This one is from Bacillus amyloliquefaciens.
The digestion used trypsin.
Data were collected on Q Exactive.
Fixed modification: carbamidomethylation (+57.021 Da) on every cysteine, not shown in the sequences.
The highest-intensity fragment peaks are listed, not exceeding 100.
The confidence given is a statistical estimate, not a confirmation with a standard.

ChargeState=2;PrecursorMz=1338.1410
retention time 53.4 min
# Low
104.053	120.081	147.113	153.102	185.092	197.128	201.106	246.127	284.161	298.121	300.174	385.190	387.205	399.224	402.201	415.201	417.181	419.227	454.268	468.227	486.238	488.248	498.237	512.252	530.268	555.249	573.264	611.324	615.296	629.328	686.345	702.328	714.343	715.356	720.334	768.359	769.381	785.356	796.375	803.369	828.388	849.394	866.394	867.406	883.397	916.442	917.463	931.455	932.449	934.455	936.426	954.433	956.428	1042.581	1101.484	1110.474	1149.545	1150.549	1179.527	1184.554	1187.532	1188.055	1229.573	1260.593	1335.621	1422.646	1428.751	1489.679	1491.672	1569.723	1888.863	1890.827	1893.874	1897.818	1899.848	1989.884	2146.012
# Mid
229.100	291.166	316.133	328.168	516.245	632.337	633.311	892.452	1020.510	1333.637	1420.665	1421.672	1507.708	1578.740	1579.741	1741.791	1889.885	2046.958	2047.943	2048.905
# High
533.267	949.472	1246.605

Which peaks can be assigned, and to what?
* 147.113 = y1 +K
* 291.166 = y3 +GS
* 419.227 = y4 +Q
* 533.267 = y5 +N
* 632.337 = y6 +V
* 892.452 = y8 +PY
* 949.472 = y9 +G
* 1020.510 = y10 +A
* 1149.545 = y11 +E
* 1246.605 = y12 +P
* 1333.637 = y13 +S
* 1420.665 = y14 +S
* 1507.708 = y15 +S
* 1578.740 = y16 +A
* 1741.791 = y17 +Y
* 1888.863 = y18 +F
* 1989.884 = y19 +T
* 2046.958 = y20 +G
* 2146.012 = y21 +V
* 1187.532 = y23^2+ +PM
* 399.224 = b4
* 530.268 = b5 +M
* 629.328 = b6 +V
* 686.345 = b7 +G
* 934.455 = b9 +TF
* 402.201 = y4-NH3
* 516.245 = y5-NH3
* 931.455 = y9-H2O
* 932.449 = y9-NH3
* 1229.573 = y12-NH3
* 702.328 = y14-NH3^2+
* 1489.679 = y15-H2O
* 936.426 = y18-NH3^2+
* 197.128 = b2-H2O
* 284.161 = b3-H2O
* 512.252 = b5-H2O
* 611.324 = b6-H2O
* 769.381 = b8-H2O
* 916.442 = b9-H2O
* 1150.549 = b11-H2O
* 185.092 = internal SP
* 201.106 = internal PM-CO
* 229.100 = internal PM
* 298.121 = internal SPM-H2O
* 316.133 = internal SPM
* 328.168 = internal PMV
* 385.190 = internal PMVG
* 415.201 = internal SPMV
* 417.181 = internal TSPM
* 486.238 = internal PMVGT
* 104.053 = M immonium
* 120.081 = F immonium
* 1421.672 = y14 isotope
* 1579.741 = y16 isotope

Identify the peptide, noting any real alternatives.
ITSPMVGTFYASSSPEAGPYVNQGSK, 99%

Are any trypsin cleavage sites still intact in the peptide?
Missed cleavages: none.

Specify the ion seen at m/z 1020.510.
That peak, m/z 1020.510, is y10: the last 10 residues (AGPYVNQGSK), charge 1+.